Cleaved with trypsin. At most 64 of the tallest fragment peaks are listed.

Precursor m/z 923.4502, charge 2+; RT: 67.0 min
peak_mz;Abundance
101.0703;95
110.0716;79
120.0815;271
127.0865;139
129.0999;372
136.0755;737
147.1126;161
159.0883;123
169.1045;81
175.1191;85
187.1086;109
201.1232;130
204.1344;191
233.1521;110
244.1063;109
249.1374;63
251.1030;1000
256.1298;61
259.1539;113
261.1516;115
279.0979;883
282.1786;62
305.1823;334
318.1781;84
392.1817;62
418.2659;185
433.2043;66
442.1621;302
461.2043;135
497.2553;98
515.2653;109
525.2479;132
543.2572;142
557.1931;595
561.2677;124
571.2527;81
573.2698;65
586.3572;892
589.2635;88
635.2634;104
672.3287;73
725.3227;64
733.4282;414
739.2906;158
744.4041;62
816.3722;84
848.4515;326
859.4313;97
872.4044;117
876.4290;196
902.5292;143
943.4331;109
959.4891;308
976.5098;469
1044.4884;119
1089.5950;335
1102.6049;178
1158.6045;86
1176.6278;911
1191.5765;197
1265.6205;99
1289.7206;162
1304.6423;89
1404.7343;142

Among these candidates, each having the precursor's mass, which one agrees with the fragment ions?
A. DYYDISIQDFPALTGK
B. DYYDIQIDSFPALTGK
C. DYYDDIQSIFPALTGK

Chosen: A (DYYDISIQDFPALTGK). Matching the b and y ions to the spectrum gives 15 for A, 12 for B and 11 for C.

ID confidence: almost certain
Ion assignments: 101.0703 is immonium Q | 120.0815 is immonium F | 136.0755 is immonium Y | 147.1126 is y1 | 187.1086 is y2-NH3 | 201.1232 is int. IS | 204.1344 is y2 | 251.1030 is a2 | 279.0979 is b2 | 305.1823 is y3 | 392.1817 is int. YDI | 418.2659 is y4 | 442.1621 is b3 | 557.1931 is b4 | 586.3572 is y6 | 733.4282 is y7 | 739.2906 is b6-H2O | 848.4515 is y8 | 959.4891 is y9-NH3 | 976.5098 is y9 | 1089.5950 is y10 | 1176.6278 is y11 | 1289.7206 is y12 | 1404.7343 is y13